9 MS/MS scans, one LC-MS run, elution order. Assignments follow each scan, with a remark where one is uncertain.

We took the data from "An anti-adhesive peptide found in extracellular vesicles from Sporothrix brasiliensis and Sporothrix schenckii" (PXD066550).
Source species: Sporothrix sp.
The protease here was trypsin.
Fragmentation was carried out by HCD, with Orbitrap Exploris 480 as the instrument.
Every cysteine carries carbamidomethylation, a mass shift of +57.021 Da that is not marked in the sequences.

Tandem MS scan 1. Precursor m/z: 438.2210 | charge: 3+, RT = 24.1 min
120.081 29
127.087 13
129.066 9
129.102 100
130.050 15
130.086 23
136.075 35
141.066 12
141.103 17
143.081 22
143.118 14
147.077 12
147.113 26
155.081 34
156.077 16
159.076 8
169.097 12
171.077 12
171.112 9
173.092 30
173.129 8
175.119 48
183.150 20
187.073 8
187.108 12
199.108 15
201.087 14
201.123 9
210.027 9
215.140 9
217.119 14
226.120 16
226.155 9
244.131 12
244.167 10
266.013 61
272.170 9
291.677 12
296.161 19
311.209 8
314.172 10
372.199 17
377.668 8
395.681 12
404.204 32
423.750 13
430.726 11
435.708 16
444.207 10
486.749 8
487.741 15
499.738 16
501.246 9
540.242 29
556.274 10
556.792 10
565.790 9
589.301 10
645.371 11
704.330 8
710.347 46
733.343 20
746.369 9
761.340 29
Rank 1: AELGAHDENISR at M+1
Est. probability: 0.35
Annotated peaks:
120.081 29 ?
127.087 13 ?
129.066 9 ?
129.102 100 ?
130.050 15 ?
130.086 23 ?
136.075 35 ?
141.066 12 ?
141.103 17 ?
143.081 22 ?
143.118 14 ?
147.077 12 ?
147.113 26 ?
155.081 34 ?
156.077 16 ?
159.076 8 ?
169.097 12 ?
171.077 12 ?
171.112 9 ?
173.092 30 a2
173.129 8 ?
175.119 48 y1
183.150 20 ?
187.073 8 ?
187.108 12 ?
199.108 15 ?
201.087 14 b2
201.123 9 ?
210.027 9 ?
215.140 9 ?
217.119 14 ?
226.120 16 ?
226.155 9 ?
244.131 12 ?
244.167 10 ?
266.013 61 ?
272.170 9 ?
291.677 12 ?
296.161 19 b3-H2O
311.209 8 ?
314.172 10 b3
372.199 17 ?
377.668 8 ?
395.681 12 ?
404.204 32 ?
423.750 13 ?
430.726 11 ?
435.708 16 y7++
444.207 10 ?
486.749 8 ?
487.741 15 ?
499.738 16 y9++
501.246 9 ?
540.242 29 ?
556.274 10 y10++
556.792 10 ?
565.790 9 ?
589.301 10 ?
645.371 11 ?
704.330 8 ?
710.347 46 ?
733.343 20 y6
746.369 9 ?
761.340 29 ?

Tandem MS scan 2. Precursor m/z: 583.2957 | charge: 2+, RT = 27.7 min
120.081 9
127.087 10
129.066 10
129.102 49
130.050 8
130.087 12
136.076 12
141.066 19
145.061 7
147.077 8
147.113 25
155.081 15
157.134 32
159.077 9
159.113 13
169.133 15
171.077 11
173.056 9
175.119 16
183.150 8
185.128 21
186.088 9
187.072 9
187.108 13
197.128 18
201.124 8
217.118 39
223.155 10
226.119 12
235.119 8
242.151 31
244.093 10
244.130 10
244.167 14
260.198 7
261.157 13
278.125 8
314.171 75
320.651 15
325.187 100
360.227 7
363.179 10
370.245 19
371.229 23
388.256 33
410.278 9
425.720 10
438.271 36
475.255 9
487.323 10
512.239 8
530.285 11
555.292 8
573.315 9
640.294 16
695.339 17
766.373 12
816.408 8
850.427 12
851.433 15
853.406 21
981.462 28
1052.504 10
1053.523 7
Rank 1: LAGASAGYDVNK
Est. probability: 0.99
Cleavages seen: 10 of 11
Annotated peaks:
120.081 9 ?
127.087 10 ?
129.066 10 ?
129.102 49 y1-H2O
130.050 8 ?
130.087 12 y1-NH3
136.076 12 imm(Y)
141.066 19 ?
145.061 7 ?
147.077 8 ?
147.113 25 y1
155.081 15 ?
157.134 32 a2
159.077 9 ?
159.113 13 ?
169.133 15 ?
171.077 11 ?
173.056 9 ?
175.119 16 ?
183.150 8 ?
185.128 21 b2
186.088 9 ?
187.072 9 ?
187.108 13 ?
197.128 18 ?
201.124 8 ?
217.118 39 ?
223.155 10 ?
226.119 12 ?
235.119 8 ?
242.151 31 b3
244.093 10 ?
244.130 10 y2-NH3
244.167 14 ?
260.198 7 ?
261.157 13 y2
278.125 8 ?
314.171 75 ?
320.651 15 ?
325.187 100 ?
360.227 7 y3
363.179 10 ?
370.245 19 ?
371.229 23 ?
388.256 33 ?
410.278 9 ?
425.720 10 ?
438.271 36 ?
475.255 9 y4
487.323 10 ?
512.239 8 ?
530.285 11 ?
555.292 8 ?
573.315 9 ?
640.294 16 ?
695.339 17 y6
766.373 12 y7
816.408 8 ?
850.427 12 ?
851.433 15 ?
853.406 21 y8
981.462 28 y10
1052.504 10 y11
1053.523 7 ?

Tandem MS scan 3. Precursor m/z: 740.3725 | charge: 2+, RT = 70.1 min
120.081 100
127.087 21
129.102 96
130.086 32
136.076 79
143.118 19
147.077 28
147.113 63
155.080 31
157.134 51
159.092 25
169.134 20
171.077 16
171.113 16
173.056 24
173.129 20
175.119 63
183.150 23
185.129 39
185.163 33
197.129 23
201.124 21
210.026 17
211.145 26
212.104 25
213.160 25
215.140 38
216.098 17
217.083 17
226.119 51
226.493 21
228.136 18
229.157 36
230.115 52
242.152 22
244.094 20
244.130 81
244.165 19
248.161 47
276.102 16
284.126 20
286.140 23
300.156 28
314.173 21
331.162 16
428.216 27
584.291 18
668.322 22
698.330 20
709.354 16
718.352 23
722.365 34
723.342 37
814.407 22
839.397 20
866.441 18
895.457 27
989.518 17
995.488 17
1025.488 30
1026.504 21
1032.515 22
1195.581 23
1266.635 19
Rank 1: AIDFHNLGFSETK at M+1
Est. probability: 0.99
Cleavages seen: 8 of 12
Annotated peaks:
120.081 100 imm(F)
127.087 21 ?
129.102 96 y1-H2O
130.086 32 y1-NH3
136.076 79 ?
143.118 19 ?
147.077 28 ?
147.113 63 y1
155.080 31 ?
157.134 51 a2
159.092 25 ?
169.134 20 ?
171.077 16 ?
171.113 16 ?
173.056 24 ?
173.129 20 ?
175.119 63 ?
183.150 23 ?
185.129 39 b2
185.163 33 ?
197.129 23 ?
201.124 21 ?
210.026 17 ?
211.145 26 ?
212.104 25 ?
213.160 25 ?
215.140 38 ?
216.098 17 ?
217.083 17 ?
226.119 51 ?
226.493 21 ?
228.136 18 ?
229.157 36 ?
230.115 52 ?
242.152 22 ?
244.094 20 ?
244.130 81 ?
244.165 19 ?
248.161 47 y2
276.102 16 ?
284.126 20 ?
286.140 23 ?
300.156 28 b3
314.173 21 ?
331.162 16 ?
428.216 27 ?
584.291 18 b5
668.322 22 y6
698.330 20 b6
709.354 16 ?
718.352 23 ?
722.365 34 ?
723.342 37 ?
814.407 22 ?
839.397 20 ?
866.441 18 ?
895.457 27 y8
989.518 17 ?
995.488 17 ?
1025.488 30 ?
1026.504 21 ?
1032.515 22 y9
1195.581 23 ?
1266.635 19 ?

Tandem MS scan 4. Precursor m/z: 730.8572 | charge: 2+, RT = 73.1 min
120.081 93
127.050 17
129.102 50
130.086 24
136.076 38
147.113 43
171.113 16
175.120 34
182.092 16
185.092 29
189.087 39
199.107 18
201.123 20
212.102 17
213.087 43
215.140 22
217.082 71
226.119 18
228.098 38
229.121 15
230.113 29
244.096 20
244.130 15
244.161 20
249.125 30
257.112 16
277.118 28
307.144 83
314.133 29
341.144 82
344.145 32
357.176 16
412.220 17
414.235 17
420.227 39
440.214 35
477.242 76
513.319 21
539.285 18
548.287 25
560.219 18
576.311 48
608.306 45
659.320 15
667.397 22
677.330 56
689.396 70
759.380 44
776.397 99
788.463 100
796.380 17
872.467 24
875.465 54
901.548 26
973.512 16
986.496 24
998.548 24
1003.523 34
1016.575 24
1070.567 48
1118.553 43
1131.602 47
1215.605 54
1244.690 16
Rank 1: FENPTIMDQLPR
Est. probability: 0.85
Cleavages seen: 7 of 11
Annotated peaks:
120.081 93 imm(F)
127.050 17 ?
129.102 50 ?
130.086 24 ?
136.076 38 ?
147.113 43 ?
171.113 16 ?
175.120 34 y1
182.092 16 ?
185.092 29 ?
189.087 39 ?
199.107 18 ?
201.123 20 ?
212.102 17 ?
213.087 43 ?
215.140 22 ?
217.082 71 ?
226.119 18 ?
228.098 38 ?
229.121 15 ?
230.113 29 ?
244.096 20 ?
244.130 15 ?
244.161 20 ?
249.125 30 a2
257.112 16 ?
277.118 28 b2
307.144 83 ?
314.133 29 ?
341.144 82 ?
344.145 32 ?
357.176 16 ?
412.220 17 ?
414.235 17 ?
420.227 39 ?
440.214 35 ?
477.242 76 ?
513.319 21 y4
539.285 18 ?
548.287 25 ?
560.219 18 ?
576.311 48 ?
608.306 45 ?
659.320 15 ?
667.397 22 ?
677.330 56 ?
689.396 70 ?
759.380 44 y6
776.397 99 ?
788.463 100 ?
796.380 17 ?
872.467 24 y7
875.465 54 ?
901.548 26 ?
973.512 16 y8
986.496 24 ?
998.548 24 ?
1003.523 34 ?
1016.575 24 ?
1070.567 48 y9
1118.553 43 ?
1131.602 47 ?
1215.605 54 ?
1244.690 16 ?

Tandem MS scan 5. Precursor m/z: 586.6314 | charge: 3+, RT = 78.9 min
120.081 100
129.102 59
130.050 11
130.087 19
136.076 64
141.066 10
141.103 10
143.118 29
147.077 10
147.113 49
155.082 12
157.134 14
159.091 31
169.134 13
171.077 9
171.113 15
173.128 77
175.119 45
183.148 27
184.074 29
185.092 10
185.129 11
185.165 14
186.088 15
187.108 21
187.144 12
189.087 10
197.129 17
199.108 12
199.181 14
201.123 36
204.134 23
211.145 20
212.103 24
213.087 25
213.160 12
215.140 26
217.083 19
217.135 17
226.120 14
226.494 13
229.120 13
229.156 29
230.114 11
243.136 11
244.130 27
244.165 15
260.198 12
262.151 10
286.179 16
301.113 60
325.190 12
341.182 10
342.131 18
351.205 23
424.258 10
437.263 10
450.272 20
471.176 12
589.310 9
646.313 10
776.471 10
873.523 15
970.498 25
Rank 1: ANDIPDEEPNLVVFGK at M+1
Est. probability: 0.99
Cleavages seen: 8 of 15
Annotated peaks:
120.081 100 imm(F)
129.102 59 y1-H2O
130.050 11 ?
130.087 19 y1-NH3
136.076 64 ?
141.066 10 ?
141.103 10 ?
143.118 29 ?
147.077 10 ?
147.113 49 y1
155.082 12 ?
157.134 14 ?
159.091 31 ?
169.134 13 ?
171.077 9 ?
171.113 15 ?
173.128 77 ?
175.119 45 ?
183.148 27 ?
184.074 29 ?
185.092 10 ?
185.129 11 ?
185.165 14 ?
186.088 15 b2
187.108 21 y2-NH3
187.144 12 ?
189.087 10 ?
197.129 17 ?
199.108 12 ?
199.181 14 ?
201.123 36 ?
204.134 23 y2
211.145 20 ?
212.103 24 ?
213.087 25 ?
213.160 12 ?
215.140 26 ?
217.083 19 ?
217.135 17 ?
226.120 14 ?
226.494 13 ?
229.120 13 ?
229.156 29 ?
230.114 11 ?
243.136 11 ?
244.130 27 ?
244.165 15 ?
260.198 12 ?
262.151 10 ?
286.179 16 ?
301.113 60 b3
325.190 12 internal-PNL
341.182 10 ?
342.131 18 internal-PDE
351.205 23 y3
424.258 10 internal-PNLV
437.263 10 y8++
450.272 20 y4
471.176 12 internal-PDEE
589.310 9 ?
646.313 10 ?
776.471 10 y7
873.523 15 y8
970.498 25 ?

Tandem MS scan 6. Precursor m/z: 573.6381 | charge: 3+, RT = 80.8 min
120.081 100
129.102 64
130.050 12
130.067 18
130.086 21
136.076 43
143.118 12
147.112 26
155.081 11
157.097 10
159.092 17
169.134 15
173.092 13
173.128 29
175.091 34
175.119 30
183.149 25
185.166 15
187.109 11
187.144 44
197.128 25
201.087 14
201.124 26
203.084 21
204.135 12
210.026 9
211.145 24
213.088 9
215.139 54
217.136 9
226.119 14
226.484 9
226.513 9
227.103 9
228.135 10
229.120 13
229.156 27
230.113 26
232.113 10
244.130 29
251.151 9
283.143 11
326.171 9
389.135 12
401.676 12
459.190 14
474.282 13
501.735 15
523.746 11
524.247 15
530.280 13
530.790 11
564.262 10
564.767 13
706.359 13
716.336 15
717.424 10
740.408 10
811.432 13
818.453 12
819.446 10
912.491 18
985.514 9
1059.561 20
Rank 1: MAEITIFTASHALQGK at M+1
Est. probability: 0.90
Cleavages seen: 7 of 15
Annotated peaks:
120.081 100 imm(F)
129.102 64 y1-H2O
130.050 12 ?
130.067 18 ?
130.086 21 y1-NH3
136.076 43 ?
143.118 12 ?
147.112 26 y1
155.081 11 ?
157.097 10 ?
159.092 17 ?
169.134 15 ?
173.092 13 ?
173.128 29 ?
175.091 34 a2
175.119 30 ?
183.149 25 ?
185.166 15 ?
187.109 11 y2-NH3
187.144 44 ?
197.128 25 ?
201.087 14 ?
201.124 26 ?
203.084 21 b2
204.135 12 y2
210.026 9 ?
211.145 24 ?
213.088 9 ?
215.139 54 ?
217.136 9 ?
226.119 14 ?
226.484 9 ?
226.513 9 ?
227.103 9 ?
228.135 10 ?
229.120 13 ?
229.156 27 ?
230.113 26 ?
232.113 10 ?
244.130 29 ?
251.151 9 ?
283.143 11 ?
326.171 9 ?
389.135 12 ?
401.676 12 ?
459.190 14 ?
474.282 13 ?
501.735 15 ?
523.746 11 ?
524.247 15 ?
530.280 13 y10++
530.790 11 ?
564.262 10 ?
564.767 13 ?
706.359 13 ?
716.336 15 ?
717.424 10 ?
740.408 10 y7
811.432 13 y8
818.453 12 ?
819.446 10 ?
912.491 18 y9
985.514 9 ?
1059.561 20 y10

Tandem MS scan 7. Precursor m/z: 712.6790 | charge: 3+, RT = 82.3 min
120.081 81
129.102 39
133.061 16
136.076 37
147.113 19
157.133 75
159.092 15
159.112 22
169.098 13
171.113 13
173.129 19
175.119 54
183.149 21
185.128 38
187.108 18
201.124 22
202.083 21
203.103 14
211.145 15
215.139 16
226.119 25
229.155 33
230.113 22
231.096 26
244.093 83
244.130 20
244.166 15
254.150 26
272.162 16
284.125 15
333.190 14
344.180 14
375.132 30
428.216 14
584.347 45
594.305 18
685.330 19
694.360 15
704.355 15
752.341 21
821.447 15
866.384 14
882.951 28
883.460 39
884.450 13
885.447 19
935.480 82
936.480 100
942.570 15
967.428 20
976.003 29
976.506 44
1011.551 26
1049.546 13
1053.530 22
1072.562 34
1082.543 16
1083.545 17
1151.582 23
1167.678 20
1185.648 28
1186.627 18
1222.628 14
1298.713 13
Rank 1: KNDVHPFEDPASLEFFSR at M+1
Est. probability: 0.80
Annotated peaks:
120.081 81 imm(F)
129.102 39 ?
133.061 16 ?
136.076 37 ?
147.113 19 ?
157.133 75 ?
159.092 15 ?
159.112 22 ?
169.098 13 ?
171.113 13 ?
173.129 19 ?
175.119 54 y1
183.149 21 ?
185.128 38 ?
187.108 18 ?
201.124 22 ?
202.083 21 ?
203.103 14 ?
211.145 15 ?
215.139 16 ?
226.119 25 b2-NH3
229.155 33 ?
230.113 22 ?
231.096 26 ?
244.093 83 ?
244.130 20 ?
244.166 15 ?
254.150 26 ?
272.162 16 ?
284.125 15 ?
333.190 14 ?
344.180 14 ?
375.132 30 ?
428.216 14 ?
584.347 45 ?
594.305 18 b5
685.330 19 y5
694.360 15 ?
704.355 15 ?
752.341 21 ?
821.447 15 ?
866.384 14 ?
882.951 28 ?
883.460 39 ?
884.450 13 ?
885.447 19 y7
935.480 82 ?
936.480 100 ?
942.570 15 ?
967.428 20 ?
976.003 29 ?
976.506 44 ?
1011.551 26 ?
1049.546 13 ?
1053.530 22 y9
1072.562 34 ?
1082.543 16 ?
1083.545 17 ?
1151.582 23 ?
1167.678 20 ?
1185.648 28 ?
1186.627 18 ?
1222.628 14 ?
1298.713 13 ?

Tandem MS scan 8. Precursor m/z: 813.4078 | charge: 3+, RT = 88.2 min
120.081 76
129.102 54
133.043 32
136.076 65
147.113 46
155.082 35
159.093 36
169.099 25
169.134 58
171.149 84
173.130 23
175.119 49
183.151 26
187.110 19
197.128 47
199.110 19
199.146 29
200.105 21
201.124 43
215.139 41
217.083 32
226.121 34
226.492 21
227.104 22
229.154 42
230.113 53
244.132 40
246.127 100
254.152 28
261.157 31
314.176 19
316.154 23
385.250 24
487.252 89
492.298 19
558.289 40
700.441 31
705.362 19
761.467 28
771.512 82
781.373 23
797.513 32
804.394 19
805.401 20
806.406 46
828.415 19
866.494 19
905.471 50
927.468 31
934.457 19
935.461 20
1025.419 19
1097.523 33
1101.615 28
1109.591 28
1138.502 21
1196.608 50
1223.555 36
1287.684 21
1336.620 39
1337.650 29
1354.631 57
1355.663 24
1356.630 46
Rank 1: VVDEWNVHEDIPVVTFAPENK at M+1
Est. probability: 0.99
Cleavages seen: 11 of 20
Annotated peaks:
120.081 76 imm(F)
129.102 54 y1-H2O
133.043 32 ?
136.076 65 ?
147.113 46 y1
155.082 35 ?
159.093 36 imm(W)
169.099 25 ?
169.134 58 ?
171.149 84 a2
173.130 23 ?
175.119 49 ?
183.151 26 ?
187.110 19 ?
197.128 47 ?
199.110 19 ?
199.146 29 b2
200.105 21 ?
201.124 43 ?
215.139 41 ?
217.083 32 ?
226.121 34 ?
226.492 21 ?
227.104 22 ?
229.154 42 ?
230.113 53 ?
244.132 40 y4++
246.127 100 ?
254.152 28 ?
261.157 31 y2
314.176 19 b3
316.154 23 ?
385.250 24 ?
487.252 89 y4
492.298 19 ?
558.289 40 y5
700.441 31 ?
705.362 19 y6
761.467 28 ?
771.512 82 ?
781.373 23 ?
797.513 32 ?
804.394 19 ?
805.401 20 ?
806.406 46 y7
828.415 19 ?
866.494 19 ?
905.471 50 y8
927.468 31 ?
934.457 19 ?
935.461 20 ?
1025.419 19 ?
1097.523 33 ?
1101.615 28 y10
1109.591 28 ?
1138.502 21 ?
1196.608 50 ?
1223.555 36 b10
1287.684 21 ?
1336.620 39 b11
1337.650 29 ?
1354.631 57 ?
1355.663 24 ?
1356.630 46 ?

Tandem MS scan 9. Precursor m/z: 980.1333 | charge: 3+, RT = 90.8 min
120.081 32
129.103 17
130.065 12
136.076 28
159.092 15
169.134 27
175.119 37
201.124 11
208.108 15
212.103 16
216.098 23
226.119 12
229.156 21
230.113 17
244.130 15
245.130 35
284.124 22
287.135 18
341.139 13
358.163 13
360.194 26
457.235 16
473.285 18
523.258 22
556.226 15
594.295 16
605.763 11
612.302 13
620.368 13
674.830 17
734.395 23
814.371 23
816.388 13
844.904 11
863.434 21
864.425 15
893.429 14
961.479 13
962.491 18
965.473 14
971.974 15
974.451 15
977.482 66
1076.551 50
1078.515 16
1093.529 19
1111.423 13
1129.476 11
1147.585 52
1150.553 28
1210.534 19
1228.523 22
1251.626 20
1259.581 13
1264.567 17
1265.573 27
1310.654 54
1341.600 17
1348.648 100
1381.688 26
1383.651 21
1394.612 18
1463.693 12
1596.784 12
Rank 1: IDNSHNM[Oxidation]VDSVLSQAYAVNENFGLQR at M+1
Est. probability: 0.90
Cleavages seen: 12 of 25
Annotated peaks:
120.081 32 imm(F)
129.103 17 ?
130.065 12 ?
136.076 28 imm(Y)
159.092 15 ?
169.134 27 ?
175.119 37 y1
201.124 11 a2
208.108 15 ?
212.103 16 ?
216.098 23 ?
226.119 12 ?
229.156 21 ?
230.113 17 ?
244.130 15 ?
245.130 35 ?
284.124 22 ?
287.135 18 internal-SQA
341.139 13 ?
358.163 13 ?
360.194 26 ?
457.235 16 ?
473.285 18 y4
523.258 22 ?
556.226 15 b10-H2O++
594.295 16 ?
605.763 11 b11-H2O++
612.302 13 ?
620.368 13 ?
674.830 17 ?
734.395 23 y6
814.371 23 b15++
816.388 13 ?
844.904 11 ?
863.434 21 y7
864.425 15 ?
893.429 14 ?
961.479 13 ?
962.491 18 ?
965.473 14 ?
971.974 15 ?
974.451 15 ?
977.482 66 y8
1076.551 50 y9
1078.515 16 ?
1093.529 19 ?
1111.423 13 ?
1129.476 11 b10
1147.585 52 y10
1150.553 28 ?
1210.534 19 b11-H2O
1228.523 22 b11
1251.626 20 ?
1259.581 13 ?
1264.567 17 ?
1265.573 27 ?
1310.654 54 y11
1341.600 17 b12
1348.648 100 ?
1381.688 26 y12
1383.651 21 ?
1394.612 18 ?
1463.693 12 ?
1596.784 12 y14